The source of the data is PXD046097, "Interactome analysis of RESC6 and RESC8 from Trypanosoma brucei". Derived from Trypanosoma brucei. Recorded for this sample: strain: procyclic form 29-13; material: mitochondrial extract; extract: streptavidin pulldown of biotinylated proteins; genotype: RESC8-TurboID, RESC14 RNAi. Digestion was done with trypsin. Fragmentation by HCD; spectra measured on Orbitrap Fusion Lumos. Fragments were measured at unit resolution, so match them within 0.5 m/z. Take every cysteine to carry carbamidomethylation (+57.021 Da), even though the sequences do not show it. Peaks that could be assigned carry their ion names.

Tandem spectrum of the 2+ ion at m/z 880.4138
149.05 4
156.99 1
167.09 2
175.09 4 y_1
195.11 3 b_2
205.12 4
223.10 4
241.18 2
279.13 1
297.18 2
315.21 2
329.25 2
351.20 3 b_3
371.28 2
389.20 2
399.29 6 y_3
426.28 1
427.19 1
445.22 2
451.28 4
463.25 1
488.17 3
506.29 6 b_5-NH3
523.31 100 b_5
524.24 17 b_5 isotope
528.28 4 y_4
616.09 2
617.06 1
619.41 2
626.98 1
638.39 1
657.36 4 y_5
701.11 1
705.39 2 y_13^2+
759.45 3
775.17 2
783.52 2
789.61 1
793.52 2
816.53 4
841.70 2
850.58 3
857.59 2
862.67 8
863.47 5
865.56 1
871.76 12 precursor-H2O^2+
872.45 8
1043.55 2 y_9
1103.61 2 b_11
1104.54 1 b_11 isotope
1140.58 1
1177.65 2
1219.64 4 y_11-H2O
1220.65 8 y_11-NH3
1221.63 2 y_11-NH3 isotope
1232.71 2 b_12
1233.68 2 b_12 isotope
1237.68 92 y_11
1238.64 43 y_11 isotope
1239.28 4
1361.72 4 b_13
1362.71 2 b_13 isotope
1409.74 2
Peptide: GHRGDPPSVAEEEHSR
Estimated probability: 99%
Competing matches: nothing close
Chemical formula: C71H110N26O27; Calculated mass: 1758.8034 Da; Explained intensity: 76%; Cleavages seen: 8 of 15; Organism: Trypanosoma brucei; Measured neutral mass: 1758.813 Da; Residues the ladder does not order: G1-H2, G4-D5, S8-E11, H14-S15